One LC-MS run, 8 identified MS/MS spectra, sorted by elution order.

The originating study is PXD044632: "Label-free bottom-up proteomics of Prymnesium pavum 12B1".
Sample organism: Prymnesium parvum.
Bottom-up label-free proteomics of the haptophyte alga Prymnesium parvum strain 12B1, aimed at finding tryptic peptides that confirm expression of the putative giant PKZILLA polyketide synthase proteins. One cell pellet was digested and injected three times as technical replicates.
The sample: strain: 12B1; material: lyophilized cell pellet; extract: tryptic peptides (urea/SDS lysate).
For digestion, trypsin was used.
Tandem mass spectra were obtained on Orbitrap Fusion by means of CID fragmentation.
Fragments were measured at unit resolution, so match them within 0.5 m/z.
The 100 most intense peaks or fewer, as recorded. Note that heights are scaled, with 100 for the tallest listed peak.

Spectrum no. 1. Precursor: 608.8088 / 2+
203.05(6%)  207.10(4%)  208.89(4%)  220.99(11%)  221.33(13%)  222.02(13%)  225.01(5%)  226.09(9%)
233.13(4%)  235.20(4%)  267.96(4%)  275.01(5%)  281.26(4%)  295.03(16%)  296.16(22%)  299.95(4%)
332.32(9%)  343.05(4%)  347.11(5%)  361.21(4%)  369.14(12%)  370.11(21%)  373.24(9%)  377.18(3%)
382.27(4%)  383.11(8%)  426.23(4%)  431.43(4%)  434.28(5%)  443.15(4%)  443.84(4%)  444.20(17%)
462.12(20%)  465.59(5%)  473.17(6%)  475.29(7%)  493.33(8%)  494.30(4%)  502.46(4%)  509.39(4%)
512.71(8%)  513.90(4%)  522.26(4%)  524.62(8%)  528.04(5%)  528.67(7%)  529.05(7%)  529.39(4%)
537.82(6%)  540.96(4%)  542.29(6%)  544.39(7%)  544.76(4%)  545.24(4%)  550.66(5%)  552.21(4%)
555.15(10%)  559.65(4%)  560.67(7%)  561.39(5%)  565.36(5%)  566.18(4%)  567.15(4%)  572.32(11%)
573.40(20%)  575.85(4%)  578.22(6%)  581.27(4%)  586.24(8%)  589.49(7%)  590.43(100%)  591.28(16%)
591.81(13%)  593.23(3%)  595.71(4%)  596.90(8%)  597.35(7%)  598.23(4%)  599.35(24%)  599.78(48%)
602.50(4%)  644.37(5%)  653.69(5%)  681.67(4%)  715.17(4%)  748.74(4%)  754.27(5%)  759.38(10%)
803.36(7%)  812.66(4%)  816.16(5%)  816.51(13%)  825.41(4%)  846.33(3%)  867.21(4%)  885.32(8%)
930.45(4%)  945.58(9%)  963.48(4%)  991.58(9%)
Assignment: AAEEGDAAAVGKK
Estimated confidence: confident, 99%
Other contenders: none
Modified residues: none | Calculated monoisotopic mass: 1215.6095 Da | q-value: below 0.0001 | Protein: 30S ribosomal protein S15 (AB1Y20_021735, A0AB34JME1) | Observed mass: 1215.603 Da | Stretches of unproven order: A1-E3, D6-A7, G11-K13
Ion assignments: 332.32 -> y3 | 431.43 -> y4 | 502.46 -> y5 | 573.40 -> y6 | 759.38 -> y8 | 816.51 -> y9 | 945.58 -> y10 | 885.32 -> b10 | 383.11 -> b4-18 | 373.24 -> a4 | 599.78 -> prec-18^2

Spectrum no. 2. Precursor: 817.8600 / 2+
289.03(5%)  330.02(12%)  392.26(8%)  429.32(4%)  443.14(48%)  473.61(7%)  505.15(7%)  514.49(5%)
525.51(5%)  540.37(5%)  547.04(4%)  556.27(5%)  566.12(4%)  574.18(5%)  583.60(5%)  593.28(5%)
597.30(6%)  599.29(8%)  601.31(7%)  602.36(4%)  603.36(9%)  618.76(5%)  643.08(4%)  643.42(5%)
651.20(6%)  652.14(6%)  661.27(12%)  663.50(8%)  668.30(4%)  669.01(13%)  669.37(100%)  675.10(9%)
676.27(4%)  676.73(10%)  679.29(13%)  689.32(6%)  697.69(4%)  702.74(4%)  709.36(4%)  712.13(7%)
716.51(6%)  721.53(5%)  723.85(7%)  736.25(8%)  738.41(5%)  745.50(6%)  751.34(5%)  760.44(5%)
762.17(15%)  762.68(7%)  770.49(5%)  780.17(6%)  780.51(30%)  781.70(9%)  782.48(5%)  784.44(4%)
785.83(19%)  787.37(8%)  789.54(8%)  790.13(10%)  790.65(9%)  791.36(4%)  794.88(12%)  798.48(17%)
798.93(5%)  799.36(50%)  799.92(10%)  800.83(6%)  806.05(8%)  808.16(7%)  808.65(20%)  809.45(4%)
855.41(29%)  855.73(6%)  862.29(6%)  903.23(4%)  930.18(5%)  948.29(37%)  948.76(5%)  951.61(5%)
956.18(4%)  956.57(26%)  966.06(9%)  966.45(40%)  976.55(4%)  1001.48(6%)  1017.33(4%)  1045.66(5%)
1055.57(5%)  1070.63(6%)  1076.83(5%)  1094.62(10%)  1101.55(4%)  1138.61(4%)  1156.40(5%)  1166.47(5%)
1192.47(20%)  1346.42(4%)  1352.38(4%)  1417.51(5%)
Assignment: M(+15.99)DESSLTGEPEPQAK
Estimated confidence: confident, 99%
Other contenders: none
Modified residues: oxidation on M1 | Calculated monoisotopic mass: 1633.7141 Da | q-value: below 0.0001 | Protein: Cation-transporting P-type ATPase N-terminal domain-containing protein (AB1Y20_012742, A0AB34IM98) | Observed mass: 1633.705 Da | Stretches of unproven order: M1-E3, P10-E11, P12-Q13, A14-K15
Ion assignments: 443.14 -> y4 | 669.37 -> y6 | 798.48 -> y7 | 855.41 -> y8 | 956.57 -> y9 | 392.26 -> b3 | 566.12 -> b5 | 679.29 -> b6 | 966.45 -> b9 | 1192.47 -> b11 | 1417.51 -> b13 | 1138.61 -> y11-18 | 661.27 -> b6-18 | 762.17 -> b7-18 | 948.29 -> b9-18 | 780.51 -> b7 or y7-18 | 808.65 -> prec-18^2

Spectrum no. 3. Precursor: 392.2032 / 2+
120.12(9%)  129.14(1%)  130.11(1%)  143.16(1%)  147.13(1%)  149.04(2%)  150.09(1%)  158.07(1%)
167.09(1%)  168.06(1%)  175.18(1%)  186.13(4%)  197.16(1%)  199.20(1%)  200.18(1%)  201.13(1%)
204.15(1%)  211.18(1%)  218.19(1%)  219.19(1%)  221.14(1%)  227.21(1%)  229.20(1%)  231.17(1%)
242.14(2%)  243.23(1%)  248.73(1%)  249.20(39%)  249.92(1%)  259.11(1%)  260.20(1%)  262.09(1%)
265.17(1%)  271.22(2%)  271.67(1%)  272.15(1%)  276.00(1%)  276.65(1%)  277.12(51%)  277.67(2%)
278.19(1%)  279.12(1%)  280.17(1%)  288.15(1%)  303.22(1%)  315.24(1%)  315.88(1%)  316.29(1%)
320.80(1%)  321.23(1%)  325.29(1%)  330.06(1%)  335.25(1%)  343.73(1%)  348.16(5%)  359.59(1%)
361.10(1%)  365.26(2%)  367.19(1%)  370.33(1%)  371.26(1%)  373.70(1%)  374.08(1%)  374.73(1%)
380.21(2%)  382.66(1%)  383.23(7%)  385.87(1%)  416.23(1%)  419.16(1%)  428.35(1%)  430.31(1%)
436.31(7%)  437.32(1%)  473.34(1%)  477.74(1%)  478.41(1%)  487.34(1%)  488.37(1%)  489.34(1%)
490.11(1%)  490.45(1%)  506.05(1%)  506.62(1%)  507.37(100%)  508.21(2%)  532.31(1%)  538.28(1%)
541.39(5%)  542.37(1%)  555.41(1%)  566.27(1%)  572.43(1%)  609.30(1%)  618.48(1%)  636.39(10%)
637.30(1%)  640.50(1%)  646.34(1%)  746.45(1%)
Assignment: FEAAFAK
Estimated confidence: confident, 99%
Other contenders: none
Modified residues: none | Calculated monoisotopic mass: 782.3963 Da | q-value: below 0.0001 | Protein: Adenosylhomocysteinase (AB1Y20_009374, A0AB34K0J3) | Observed mass: 782.392 Da | Stretches of unproven order: F5-K7
Ion assignments: 365.26 -> y3 | 436.31 -> y4 | 507.37 -> y5 | 636.39 -> y6 | 277.12 -> b2 | 348.16 -> b3 | 249.20 -> a2 | 383.23 -> prec-18^2 | 437.32 -> y4 iso1 | 508.21 -> y5 iso1

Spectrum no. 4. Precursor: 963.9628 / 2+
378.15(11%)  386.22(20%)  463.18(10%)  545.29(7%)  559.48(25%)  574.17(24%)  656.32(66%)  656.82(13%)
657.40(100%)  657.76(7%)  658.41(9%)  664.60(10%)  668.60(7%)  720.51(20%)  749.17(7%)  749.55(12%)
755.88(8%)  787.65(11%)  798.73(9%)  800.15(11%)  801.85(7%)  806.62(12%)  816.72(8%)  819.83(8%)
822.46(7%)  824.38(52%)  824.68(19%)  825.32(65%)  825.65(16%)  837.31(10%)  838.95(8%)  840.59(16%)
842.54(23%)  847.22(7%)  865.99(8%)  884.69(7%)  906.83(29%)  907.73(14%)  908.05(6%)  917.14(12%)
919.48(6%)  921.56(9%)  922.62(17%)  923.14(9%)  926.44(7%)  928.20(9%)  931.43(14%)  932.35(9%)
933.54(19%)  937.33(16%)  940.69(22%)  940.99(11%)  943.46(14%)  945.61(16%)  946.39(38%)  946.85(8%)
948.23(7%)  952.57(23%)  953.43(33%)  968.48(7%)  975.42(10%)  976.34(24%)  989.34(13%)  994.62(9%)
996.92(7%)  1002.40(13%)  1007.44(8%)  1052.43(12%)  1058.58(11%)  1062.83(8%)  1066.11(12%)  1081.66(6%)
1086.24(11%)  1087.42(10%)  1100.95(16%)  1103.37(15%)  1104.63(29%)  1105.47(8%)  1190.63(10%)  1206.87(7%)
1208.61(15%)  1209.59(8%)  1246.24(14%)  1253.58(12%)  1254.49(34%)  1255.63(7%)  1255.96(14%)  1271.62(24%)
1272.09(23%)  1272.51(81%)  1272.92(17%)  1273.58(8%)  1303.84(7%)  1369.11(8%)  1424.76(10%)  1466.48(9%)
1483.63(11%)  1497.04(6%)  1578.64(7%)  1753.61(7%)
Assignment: SFVEQQQQQPAPPAESR
Estimated confidence: confident, 99%
Other contenders: none
Modified residues: none | Calculated monoisotopic mass: 1925.9232 Da | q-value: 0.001 | Protein: Sodium/calcium exchanger membrane region domain-containing protein (AB1Y20_018087, A0AB34JMF0) | Observed mass: 1925.911 Da | Stretches of unproven order: S1-E4, P10-A11, P13-R17
Ion assignments: 559.48 -> y5 | 656.32 -> y6 | 824.38 -> y8 | 952.57 -> y9 | 1208.61 -> y11 | 463.18 -> b4 | 975.42 -> b8 | 1271.62 -> b11 | 1190.63 -> y11-18 | 1253.58 -> b11-18 | 1209.59 -> y11 iso1

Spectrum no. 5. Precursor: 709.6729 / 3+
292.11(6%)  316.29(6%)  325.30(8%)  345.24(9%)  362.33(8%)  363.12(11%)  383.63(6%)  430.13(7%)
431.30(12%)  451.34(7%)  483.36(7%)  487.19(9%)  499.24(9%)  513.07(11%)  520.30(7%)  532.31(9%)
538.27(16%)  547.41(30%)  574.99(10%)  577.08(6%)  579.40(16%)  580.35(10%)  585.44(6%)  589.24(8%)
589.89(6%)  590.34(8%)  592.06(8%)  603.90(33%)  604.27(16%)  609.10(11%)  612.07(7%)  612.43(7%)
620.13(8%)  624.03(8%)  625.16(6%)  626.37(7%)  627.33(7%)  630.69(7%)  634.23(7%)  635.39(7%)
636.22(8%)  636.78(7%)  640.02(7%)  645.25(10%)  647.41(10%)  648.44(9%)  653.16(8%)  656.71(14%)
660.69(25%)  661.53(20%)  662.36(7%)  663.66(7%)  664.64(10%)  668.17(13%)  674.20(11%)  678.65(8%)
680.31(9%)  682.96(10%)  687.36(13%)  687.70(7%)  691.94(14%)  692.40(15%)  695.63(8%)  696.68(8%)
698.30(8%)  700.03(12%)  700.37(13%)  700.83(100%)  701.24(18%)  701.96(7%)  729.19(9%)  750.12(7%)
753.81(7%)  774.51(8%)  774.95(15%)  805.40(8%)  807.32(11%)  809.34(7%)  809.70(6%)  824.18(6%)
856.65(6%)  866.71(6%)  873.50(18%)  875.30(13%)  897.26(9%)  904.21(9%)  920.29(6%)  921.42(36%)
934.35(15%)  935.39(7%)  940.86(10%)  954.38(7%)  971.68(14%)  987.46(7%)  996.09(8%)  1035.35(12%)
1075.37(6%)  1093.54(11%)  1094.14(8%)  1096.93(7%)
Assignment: TTLNHADSGPVINDTEVDTK
Estimated confidence: confident, 99%
Other contenders: none
Modified residues: none | Calculated monoisotopic mass: 2126.0128 Da | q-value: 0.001 | Protein: Formin-like protein (AB1Y20_001360, A0AB34KBH9) | Observed mass: 2125.997 Da | Stretches of unproven order: T1-L3, H5-G9, P10-V11, T15-V17, D18-K20
Ion assignments: 363.12 -> y3 | 692.40 -> y6 | 807.32 -> y7 | 921.42 -> y8 | 316.29 -> b3 | 430.13 -> b4 | 897.26 -> b9 | 1093.54 -> b11 | 547.41 -> b11^2 | 603.90 -> b12^2 | 660.69 -> b13^2 | 345.24 -> y3-18

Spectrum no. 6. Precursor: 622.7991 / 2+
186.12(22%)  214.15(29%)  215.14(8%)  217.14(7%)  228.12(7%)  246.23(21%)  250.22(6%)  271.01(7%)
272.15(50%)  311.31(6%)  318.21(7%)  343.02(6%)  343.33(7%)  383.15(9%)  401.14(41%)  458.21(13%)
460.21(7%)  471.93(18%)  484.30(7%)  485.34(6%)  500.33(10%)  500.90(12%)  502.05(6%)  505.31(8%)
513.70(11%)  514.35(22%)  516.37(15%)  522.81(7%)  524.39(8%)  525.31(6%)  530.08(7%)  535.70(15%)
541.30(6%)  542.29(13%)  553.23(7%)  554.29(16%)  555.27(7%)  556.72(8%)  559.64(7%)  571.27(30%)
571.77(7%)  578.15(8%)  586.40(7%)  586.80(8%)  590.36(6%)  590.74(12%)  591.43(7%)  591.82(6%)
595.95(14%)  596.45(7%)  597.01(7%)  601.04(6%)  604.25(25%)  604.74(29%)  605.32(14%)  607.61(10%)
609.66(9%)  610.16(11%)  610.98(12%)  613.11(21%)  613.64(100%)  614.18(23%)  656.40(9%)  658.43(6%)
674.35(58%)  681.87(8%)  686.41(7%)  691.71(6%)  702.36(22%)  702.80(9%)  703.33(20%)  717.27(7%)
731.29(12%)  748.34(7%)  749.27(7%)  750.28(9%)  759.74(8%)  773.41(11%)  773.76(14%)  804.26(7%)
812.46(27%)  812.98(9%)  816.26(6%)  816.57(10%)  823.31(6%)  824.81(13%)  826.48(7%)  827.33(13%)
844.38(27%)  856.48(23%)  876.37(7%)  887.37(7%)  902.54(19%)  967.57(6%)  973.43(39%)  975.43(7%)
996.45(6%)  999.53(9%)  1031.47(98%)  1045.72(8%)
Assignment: NVEEVC(+57.02)IEPR
Estimated confidence: confident, 99%
Other contenders: none
Modified residues: carbamidomethylation on C6 | Calculated monoisotopic mass: 1243.5867 Da | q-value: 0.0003 | Protein: 3-hydroxyisobutyryl-CoA hydrolase (AB1Y20_010623, A0AB34IRA8) | Observed mass: 1243.584 Da | Stretches of unproven order: N1-V2, P9-R10
Ion assignments: 272.15 -> y2 | 401.14 -> y3 | 514.35 -> y4 | 674.35 -> y5 | 773.41 -> y6 | 902.54 -> y7 | 1031.47 -> y8 | 516.37 -> y8^2 | 214.15 -> b2 | 571.27 -> b5 | 731.29 -> b6 | 844.38 -> b7 | 973.43 -> b8 | 553.23 -> b5-18 | 554.29 -> b5-17 | 827.33 -> b7-17 | 186.12 -> a2 | 613.64 -> prec-18^2 | 555.27 -> b5-17 iso1

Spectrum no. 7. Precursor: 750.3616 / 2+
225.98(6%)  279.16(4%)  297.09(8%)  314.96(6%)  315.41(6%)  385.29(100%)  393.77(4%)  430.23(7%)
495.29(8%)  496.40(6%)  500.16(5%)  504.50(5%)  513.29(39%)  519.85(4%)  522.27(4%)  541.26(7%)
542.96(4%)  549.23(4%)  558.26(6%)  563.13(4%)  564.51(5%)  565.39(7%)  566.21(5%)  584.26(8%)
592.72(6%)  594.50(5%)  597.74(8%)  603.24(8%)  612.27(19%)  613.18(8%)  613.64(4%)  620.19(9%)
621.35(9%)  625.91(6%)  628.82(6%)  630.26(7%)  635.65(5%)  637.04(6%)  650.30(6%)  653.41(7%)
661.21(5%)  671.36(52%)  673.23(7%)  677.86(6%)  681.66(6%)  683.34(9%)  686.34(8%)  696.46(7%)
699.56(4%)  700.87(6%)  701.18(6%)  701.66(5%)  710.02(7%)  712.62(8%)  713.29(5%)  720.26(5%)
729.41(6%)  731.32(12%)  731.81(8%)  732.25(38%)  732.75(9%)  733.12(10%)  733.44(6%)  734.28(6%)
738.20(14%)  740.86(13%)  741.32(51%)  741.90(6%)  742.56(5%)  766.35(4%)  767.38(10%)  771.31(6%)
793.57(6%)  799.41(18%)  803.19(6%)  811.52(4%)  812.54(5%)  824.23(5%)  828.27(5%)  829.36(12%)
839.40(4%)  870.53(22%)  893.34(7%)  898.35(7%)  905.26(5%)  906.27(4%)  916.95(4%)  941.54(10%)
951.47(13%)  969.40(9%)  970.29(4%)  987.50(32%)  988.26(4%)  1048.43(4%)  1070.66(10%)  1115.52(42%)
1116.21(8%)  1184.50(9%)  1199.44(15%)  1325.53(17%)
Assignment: EWNEAAQSAQPIR
Estimated confidence: confident, 99%
Other contenders: none
Modified residues: none | Calculated monoisotopic mass: 1498.7165 Da | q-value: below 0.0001 | Protein: RCC1-like domain-containing protein (AB1Y20_021842, A0AB34JNM3) | Observed mass: 1498.709 Da | Stretches of unproven order: E1-N3, S8-A9, P11-I12
Ion assignments: 385.29 -> y3 | 513.29 -> y4 | 671.36 -> y6 | 799.41 -> y7 | 870.53 -> y8 | 941.54 -> y9 | 1070.66 -> y10 | 430.23 -> b3 | 630.26 -> b5 | 829.36 -> b7 | 987.50 -> b9 | 1115.52 -> b10 | 1325.53 -> b12 | 495.29 -> y4-18 | 653.41 -> y6-18 | 541.26 -> b4-18 | 612.27 -> b5-18 | 683.34 -> b6-18 | 898.35 -> b8-18 | 969.40 -> b9-18 | 1184.50 -> y11 or a11 | 741.32 -> prec-18^2 | 970.29 -> b9-18 iso1

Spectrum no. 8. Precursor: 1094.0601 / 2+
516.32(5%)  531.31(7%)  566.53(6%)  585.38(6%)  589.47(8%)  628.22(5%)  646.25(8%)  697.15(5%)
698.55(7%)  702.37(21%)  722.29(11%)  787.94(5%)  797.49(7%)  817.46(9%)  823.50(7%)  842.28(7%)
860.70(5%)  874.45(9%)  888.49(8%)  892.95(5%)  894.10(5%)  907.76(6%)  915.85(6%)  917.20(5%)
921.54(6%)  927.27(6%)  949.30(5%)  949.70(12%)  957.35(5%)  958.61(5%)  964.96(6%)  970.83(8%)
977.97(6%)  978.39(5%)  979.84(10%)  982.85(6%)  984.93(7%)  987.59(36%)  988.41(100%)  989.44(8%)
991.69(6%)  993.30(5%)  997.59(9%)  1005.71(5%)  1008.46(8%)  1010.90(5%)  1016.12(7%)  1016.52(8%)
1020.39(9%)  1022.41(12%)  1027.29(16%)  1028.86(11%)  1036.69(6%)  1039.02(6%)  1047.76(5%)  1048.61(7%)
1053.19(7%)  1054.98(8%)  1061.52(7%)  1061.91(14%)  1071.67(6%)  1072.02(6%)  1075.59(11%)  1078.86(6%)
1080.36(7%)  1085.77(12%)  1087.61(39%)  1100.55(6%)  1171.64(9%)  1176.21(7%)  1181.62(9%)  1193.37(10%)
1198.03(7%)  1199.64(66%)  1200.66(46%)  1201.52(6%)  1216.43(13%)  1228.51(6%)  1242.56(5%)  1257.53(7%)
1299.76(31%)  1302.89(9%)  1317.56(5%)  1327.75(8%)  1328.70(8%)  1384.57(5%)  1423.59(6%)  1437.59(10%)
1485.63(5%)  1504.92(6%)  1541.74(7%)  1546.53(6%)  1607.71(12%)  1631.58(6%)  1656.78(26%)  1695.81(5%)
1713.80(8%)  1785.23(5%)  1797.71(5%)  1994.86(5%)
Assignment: SSDIKDEIVLVGNDINNVSR
Estimated confidence: confident, 99%
Other contenders: none
Modified residues: none | Calculated monoisotopic mass: 2186.1179 Da | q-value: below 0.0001 | Protein: Large ribosomal subunit protein uL6 alpha-beta domain-containing protein (AB1Y20_003292, A0AB34JEE3) | Observed mass: 2186.106 Da | Stretches of unproven order: S1-D3, E7-I8, G12-N13, N16-R20
Ion assignments: 589.47 -> y5 | 702.37 -> y6 | 817.46 -> y7 | 988.41 -> y9 | 1087.61 -> y10 | 1200.66 -> y11 | 1299.76 -> y12 | 1541.74 -> y14 | 1656.78 -> y15 | 892.95 -> y16^2 | 949.70 -> y17^2 | 531.31 -> b5 | 646.25 -> b6 | 888.49 -> b8 | 987.59 -> b9 | 1100.55 -> b10 | 1199.64 -> b11 | 1485.63 -> b14 | 628.22 -> b6-18 | 1181.62 -> b11-18 | 1695.81 -> b16-17 | 1171.64 -> a11 | 989.44 -> y9 iso1 | 1201.52 -> y11 iso1